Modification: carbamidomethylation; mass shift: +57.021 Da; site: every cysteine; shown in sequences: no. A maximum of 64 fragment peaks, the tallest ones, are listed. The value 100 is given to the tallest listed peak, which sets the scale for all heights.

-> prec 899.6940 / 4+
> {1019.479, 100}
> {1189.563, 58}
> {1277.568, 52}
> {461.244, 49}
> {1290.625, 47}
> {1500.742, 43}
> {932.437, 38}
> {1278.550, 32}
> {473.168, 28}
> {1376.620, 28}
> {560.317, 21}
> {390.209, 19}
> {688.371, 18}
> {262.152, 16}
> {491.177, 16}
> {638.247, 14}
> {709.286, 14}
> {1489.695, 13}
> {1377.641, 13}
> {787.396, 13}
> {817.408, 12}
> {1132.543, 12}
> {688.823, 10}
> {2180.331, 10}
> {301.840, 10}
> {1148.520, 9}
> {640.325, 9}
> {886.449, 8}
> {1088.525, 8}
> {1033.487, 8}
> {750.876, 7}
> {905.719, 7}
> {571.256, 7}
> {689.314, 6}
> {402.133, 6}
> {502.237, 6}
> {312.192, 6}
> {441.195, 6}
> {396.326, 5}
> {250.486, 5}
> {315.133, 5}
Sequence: [Acetyl]-M[Oxidation]ETAFAKPVDEVLSTFGVDPITGLSDEQVAQSR [confident, 99%]
Calculated monoisotopic mass: 3594.7400 Da
Mass error: +1.9 ppm
Intensity explained: 84%
Bond coverage: 21 of 32
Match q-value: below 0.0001
From protein: Calcium-transporting ATPase (SMACR_04583, A0A8S8ZYZ3)
Species: Sordaria macrospora
Order taken from the database: M1-A4, K7-V9, S14-F16, G17-D19, P20-I21, S32-R33
Labelled peaks:
262.152: y2
312.192: int. PIT
390.209: y3
402.133: b3-H2O
441.195: int. PVDE
461.244: y4
473.168: b4-H2O
491.177: b4
560.317: y5
638.247: b5
688.371: y6
688.823: b12++
709.286: b6
750.876: y14++
817.408: y7
886.449: y17++
932.437: y8
1019.479: y9
1033.487: b9
1088.525: b20-NH3++
1132.543: y10
1148.520: b10
1189.563: y11
1277.568: b11
1290.625: y12
1376.620: b12
1489.695: b13
1500.742: y14

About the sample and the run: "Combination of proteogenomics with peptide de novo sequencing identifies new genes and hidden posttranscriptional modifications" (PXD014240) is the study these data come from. Source organism: Sordaria macrospora. Recorded for this sample: strain: R19027 (wild type); genotype: wild type; genome: PRJNA391581; material: mycelium; time: 7 days; medium: BMM liquid medium; method: trypsin digestion, pH 8. The protease here was trypsin.